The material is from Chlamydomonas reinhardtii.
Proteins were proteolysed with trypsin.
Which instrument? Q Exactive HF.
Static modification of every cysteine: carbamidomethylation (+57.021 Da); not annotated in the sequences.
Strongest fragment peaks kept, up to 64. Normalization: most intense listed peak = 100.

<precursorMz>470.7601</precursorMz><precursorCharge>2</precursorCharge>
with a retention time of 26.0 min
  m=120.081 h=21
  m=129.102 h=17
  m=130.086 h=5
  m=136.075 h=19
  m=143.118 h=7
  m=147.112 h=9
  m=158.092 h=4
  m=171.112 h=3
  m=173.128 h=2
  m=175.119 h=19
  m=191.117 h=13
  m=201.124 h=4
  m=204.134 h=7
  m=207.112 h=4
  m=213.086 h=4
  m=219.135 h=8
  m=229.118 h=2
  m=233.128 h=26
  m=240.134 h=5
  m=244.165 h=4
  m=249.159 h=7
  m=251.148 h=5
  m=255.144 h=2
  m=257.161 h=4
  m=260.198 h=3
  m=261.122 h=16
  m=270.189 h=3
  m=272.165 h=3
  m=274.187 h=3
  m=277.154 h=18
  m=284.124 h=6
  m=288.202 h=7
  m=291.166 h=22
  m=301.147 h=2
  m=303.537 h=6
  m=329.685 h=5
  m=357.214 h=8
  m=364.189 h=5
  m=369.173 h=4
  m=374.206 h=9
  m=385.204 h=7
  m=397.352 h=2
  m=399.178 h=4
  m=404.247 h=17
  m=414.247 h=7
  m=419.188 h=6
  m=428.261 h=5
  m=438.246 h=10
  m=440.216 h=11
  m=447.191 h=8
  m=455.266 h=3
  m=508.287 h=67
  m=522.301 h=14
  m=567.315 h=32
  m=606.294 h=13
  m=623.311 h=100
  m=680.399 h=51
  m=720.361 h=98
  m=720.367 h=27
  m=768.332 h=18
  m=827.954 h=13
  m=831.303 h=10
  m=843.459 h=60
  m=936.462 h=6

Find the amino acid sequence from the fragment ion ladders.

Neutral precursor mass: 939.506 Da, from m/z 470.7601 at charge 2+.

Starting from water plus a proton (19.018), the y series reads from the C-terminus:
y1 147.112: +128.094 = K
y2 204.134: +57.022 = G
y3 291.166: +87.032 = S
y4 404.247: +113.081 = L/I
y5 567.315: +163.068 = Y
y6 680.399: +113.084 = L/I
y7 843.459: +163.060 = Y
Delta mass, final y ion to intact peptide (MH+): 97.05 = P

From a start of one proton (1.007), the b ions read from the N-terminal end:
b2 261.122: +260.115 = a mass that would fit L/I + M(+15.99), or P + Y
b3 374.206: +113.084 = L/I

Peptide: PYLYLSGK | calculated mass: 939.507 Da. The steps do not tell L from I, so the letters chosen there are not shown by the ladders.

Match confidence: 99%
What each peak is: 129.102 (y1-H2O), 130.086 (y1-NH3), 136.075 (immonium Y), 147.112 (y1), 204.134 (y2), 233.128 (a2), 261.122 (b2), 291.166 (y3), 364.189 (int YLS), 374.206 (b3), 404.247 (y4), 440.216 (int YLY), 567.315 (y5), 680.399 (y6), 843.459 (y7)